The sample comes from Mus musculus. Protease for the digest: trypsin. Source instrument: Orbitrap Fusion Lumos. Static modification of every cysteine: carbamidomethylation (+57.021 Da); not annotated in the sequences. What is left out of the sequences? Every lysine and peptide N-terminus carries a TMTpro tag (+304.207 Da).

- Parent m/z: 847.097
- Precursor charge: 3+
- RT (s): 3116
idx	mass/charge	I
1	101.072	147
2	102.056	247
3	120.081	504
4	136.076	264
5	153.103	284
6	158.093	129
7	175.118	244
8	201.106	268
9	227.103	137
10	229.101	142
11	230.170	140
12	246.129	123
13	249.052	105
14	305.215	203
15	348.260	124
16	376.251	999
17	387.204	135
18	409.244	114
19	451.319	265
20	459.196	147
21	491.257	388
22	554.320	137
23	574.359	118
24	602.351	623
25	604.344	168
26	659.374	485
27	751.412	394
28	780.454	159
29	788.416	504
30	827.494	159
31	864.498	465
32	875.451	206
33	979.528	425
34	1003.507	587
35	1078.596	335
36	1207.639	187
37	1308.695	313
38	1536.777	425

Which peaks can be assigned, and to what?
mz,ion
175.118,y1 +R
491.257,y4 +STQ
246.129,y4++
604.344,y5 +I
751.412,y6 +F
864.498,y7 +L
979.528,y8 +D
1078.596,y9 +V
1207.639,y10 +E
1308.695,y11 +T
1536.777,y13 +PM
376.251,b1 +A
602.351,b3 +PE
659.374,b4 +G
788.416,b5 +E
875.451,b6 +S
1003.507,b7 +Q
158.093,y1-NH3
387.204,y3-NH3
348.260,a1
574.359,a3
201.106,int PM-CO
227.103,int PE
229.101,int PM
459.196,int PMTE
101.072,Imm-Q
102.056,Imm-E
120.081,Imm-F
305.215,cleaved tag

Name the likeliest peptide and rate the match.
APEGESQPMTEVDLFISTQR (secure, 99%)

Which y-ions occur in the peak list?
y1, y4, y5, y6, y7, y8, y9, y10, y11 and y13.

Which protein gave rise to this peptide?
Amyloid-beta A4 precursor protein-binding family A member 1 (Apba1, B2RUJ5), residues 511 to 530.

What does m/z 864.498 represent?
The peak at m/z 864.498 is y7: the last 7 residues (LFISTQR), charge 1+.

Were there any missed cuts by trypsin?
Missed cleavages: none.